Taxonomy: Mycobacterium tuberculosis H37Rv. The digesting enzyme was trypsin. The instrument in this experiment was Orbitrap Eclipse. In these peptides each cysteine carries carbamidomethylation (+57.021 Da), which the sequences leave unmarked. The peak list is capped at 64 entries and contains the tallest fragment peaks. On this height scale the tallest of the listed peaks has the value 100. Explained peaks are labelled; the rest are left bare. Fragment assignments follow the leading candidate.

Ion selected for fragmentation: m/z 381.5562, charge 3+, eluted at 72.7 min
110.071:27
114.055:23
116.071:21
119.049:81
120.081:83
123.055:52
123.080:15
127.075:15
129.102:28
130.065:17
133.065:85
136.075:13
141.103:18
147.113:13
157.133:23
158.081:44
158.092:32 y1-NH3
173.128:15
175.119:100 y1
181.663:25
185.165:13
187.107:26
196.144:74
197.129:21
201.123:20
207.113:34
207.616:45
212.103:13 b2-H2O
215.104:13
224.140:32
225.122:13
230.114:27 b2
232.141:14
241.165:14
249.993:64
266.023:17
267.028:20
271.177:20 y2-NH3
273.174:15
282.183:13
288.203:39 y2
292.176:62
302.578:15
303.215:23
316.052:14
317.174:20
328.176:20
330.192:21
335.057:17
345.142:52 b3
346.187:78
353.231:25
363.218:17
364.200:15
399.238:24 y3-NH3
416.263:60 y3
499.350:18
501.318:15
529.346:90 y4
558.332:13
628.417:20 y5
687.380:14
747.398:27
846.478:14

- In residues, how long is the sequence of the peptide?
  10 amino acid residues.

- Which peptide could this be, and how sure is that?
  TQDVAVLQLR - confident

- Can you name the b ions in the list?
  b2 and b3.

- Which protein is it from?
  Serine protease, putative (MT0133, L7N4F0), residues 124 to 133.

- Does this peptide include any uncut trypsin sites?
  Missed cleavages: none.